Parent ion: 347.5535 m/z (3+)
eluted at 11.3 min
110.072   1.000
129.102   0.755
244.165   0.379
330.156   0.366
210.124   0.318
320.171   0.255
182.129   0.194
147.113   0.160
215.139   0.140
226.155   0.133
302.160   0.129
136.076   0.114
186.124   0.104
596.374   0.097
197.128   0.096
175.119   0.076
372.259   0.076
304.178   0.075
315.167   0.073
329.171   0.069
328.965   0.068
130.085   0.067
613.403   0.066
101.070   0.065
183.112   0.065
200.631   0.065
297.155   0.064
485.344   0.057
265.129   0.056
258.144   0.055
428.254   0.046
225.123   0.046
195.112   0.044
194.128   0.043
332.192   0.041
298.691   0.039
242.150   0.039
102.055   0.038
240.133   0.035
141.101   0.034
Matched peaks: 147.113: y1 +K, 244.165: y2 +P, 372.259: y3 +K, 485.344: y4 +L, 613.403: y5 +Q, 186.124: b2 +GK, 315.167: b3 +E, 428.254: b4 +I, 129.102: y1-H2O, 130.085: y1-NH3, 226.155: y2-H2O, 596.374: y5-NH3, 298.691: y5-NH3(2+), 297.155: b3-H2O, 101.070: immonium Q, 102.055: immonium E
Ranking:
1. GKEIQLKPK (99%)
PTMs: none
Formula: C47H85N13O13
Intensity explained: 39%
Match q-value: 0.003
Source protein: High mobility group protein B4 (HMGB4, Q8WW32)
Position in protein: 2-10
Measured neutral mass: 1039.639 Da

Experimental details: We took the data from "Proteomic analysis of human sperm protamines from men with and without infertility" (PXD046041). Species sampled: Homo sapiens. The enzyme used for digestion was trypsin. Instrument used: Orbitrap Fusion Lumos.